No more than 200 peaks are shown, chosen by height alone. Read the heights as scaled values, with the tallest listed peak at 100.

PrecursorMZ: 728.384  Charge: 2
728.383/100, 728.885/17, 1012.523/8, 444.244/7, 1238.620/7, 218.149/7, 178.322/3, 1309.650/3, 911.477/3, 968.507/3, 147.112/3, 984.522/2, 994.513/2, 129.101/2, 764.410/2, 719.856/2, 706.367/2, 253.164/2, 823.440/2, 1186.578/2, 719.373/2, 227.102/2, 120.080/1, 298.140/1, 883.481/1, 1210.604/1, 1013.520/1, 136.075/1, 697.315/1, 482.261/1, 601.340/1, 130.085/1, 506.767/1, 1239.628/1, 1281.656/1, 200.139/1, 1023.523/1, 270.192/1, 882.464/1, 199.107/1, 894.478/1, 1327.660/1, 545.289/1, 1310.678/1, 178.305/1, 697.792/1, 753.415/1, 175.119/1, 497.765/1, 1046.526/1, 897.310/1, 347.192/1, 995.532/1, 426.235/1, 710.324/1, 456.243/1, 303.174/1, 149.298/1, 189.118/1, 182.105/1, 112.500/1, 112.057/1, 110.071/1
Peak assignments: 147.112 [y1 +K], 218.149 [y2 +A], 347.192 [y3 +E], 444.244 [y4 +P], 545.289 [y5 +T], 1023.523 [y9], 1186.578 [y10 +Y], 270.192 [b2 +IR], 601.340 [b5 +YPA], 764.410 [b6 +Y], 911.477 [b7 +F], 456.243 [b7 2+], 1012.523 [b8 +T], 506.767 [b8 2+], 1238.620 [b10 +PE], 1309.650 [b11 +A], 129.101 [y1-H2O], 130.085 [y1-NH3], 200.139 [y2-H2O], 426.235 [y4-H2O], 253.164 [b2-NH3], 994.513 [b8-H2O], 497.765 [b8-H2O 2+], 883.481 [a7], 984.522 [a8], 1281.656 [a11], 719.373 [prec-H2O 2+], 719.856 [prec-NH3 2+], 728.383 [prec 2+], 199.107 [internal-TP], 227.102 [internal-PE], 298.140 [internal-PEA], 120.080 [imm. F], 136.075 [imm. Y], 728.885 [prec 2+ M+1], 1013.520 [b8 M+1], 1239.628 [b10 M+1]
Best match: IRYPAYFTPEAK
Est. probability: 99%
Competing matches: n/a
Calculated monoisotopic mass: 1454.7558 Da
Intensity explained: 88%
Measured neutral mass: 1454.753 Da

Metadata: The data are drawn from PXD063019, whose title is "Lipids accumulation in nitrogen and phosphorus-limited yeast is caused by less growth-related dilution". The study covers Yarrowia lipolytica and Rhodotorula toruloides. Conditions of this sample: strain: IFO0880; material: cells; method: label-free data-dependent acquisition, Orbitrap Fusion Lumos. Digestion was done with trypsin. Fragmentation: HCD.